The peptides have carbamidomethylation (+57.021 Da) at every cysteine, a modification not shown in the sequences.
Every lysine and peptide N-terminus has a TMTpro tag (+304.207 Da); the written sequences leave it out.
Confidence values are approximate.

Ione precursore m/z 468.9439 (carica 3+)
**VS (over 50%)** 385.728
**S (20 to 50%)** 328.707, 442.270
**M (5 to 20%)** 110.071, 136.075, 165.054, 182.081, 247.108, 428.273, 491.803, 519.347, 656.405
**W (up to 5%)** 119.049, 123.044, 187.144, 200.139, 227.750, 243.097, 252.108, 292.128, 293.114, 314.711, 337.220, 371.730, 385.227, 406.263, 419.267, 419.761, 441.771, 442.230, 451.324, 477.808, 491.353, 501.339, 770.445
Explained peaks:
182.081  y1
406.263  b1
519.347  b2
656.405  b3
328.707  b3 2+
770.445  b4
385.728  b4 2+
442.270  b5 2+
491.803  b6 2+
292.128  y2-H2O
293.114  y2-NH3
501.339  b2-H2O
491.353  a2
252.108  int(HN)
110.071  immonium H
136.075  immonium Y
Possible sequences:
- TLHNLVIQY - 99%
Elemental formula: C59[13C]7H106N14[15N]2O17 | Monoisotopic mass: 1403.8097 Da | Error: +0.1 ppm | Matched intensity: 80% | Peptide ends: one end was not made by the enzyme

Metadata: Sample: Homo sapiens. Proteolysis: trypsin. Which fragmentation method? HCD.